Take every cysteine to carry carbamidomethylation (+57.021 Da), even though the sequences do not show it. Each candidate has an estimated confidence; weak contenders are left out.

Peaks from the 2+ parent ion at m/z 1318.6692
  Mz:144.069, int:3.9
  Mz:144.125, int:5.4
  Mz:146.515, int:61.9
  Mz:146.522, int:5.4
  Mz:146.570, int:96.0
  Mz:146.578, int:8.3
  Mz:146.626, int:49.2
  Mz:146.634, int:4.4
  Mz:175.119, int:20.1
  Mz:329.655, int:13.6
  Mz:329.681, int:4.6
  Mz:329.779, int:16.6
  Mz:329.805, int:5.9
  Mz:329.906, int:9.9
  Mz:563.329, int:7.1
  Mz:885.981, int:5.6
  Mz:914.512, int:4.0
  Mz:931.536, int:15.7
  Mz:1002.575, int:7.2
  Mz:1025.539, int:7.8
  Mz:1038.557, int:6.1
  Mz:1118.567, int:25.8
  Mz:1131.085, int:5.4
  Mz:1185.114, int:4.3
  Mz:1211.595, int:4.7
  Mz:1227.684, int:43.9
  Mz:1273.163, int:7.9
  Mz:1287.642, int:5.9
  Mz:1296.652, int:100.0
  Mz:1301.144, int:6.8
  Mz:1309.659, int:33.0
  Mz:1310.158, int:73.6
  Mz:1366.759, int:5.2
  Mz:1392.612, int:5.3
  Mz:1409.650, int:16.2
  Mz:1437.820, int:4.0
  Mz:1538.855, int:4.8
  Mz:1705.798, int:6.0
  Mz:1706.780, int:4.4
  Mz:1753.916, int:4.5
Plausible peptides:
1) TLGECGFTSQTARPQAPATVGLAFR - probable, 90%
Formula: C114H182N34O36S | Mass error: +2.3 ppm | Intensity explained: 39% | Backbone bonds with an ion: 9 of 24 | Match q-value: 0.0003 | Protein match: Elongin-B (ELOB, Q15370) | Residues: 56-80 | Organism: Homo sapiens | Measured neutral mass: 2635.324 Da
Fragment assignments:
- 175.119: y1
- 563.329: y5
- 885.981: y17++
- 914.512: y9-NH3
- 931.536: y9
- 1002.575: y10
- 1038.557: y20++
- 1118.567: y21++
- 1211.595: y23++
- 1227.684: y12
- 1309.659: parent-H2O++
- 1310.158: parent-NH3++
- 1366.759: y13-NH3
- 1392.612: b13-NH3
- 1409.650: b13
- 1538.855: y15-NH3
- 1705.798: b16

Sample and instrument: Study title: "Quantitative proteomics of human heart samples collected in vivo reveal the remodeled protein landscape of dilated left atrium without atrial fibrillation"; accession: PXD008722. Species: Homo sapiens. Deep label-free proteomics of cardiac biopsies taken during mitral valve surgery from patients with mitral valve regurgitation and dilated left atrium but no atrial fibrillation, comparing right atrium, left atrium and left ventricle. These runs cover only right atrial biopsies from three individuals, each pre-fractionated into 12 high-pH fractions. Recorded for this sample: material: right atrium biopsy; clinical group: mitral valve regurgitation; fraction: 5. The enzyme used for digestion was trypsin. Fragmentation: HCD; instrument: Q Exactive.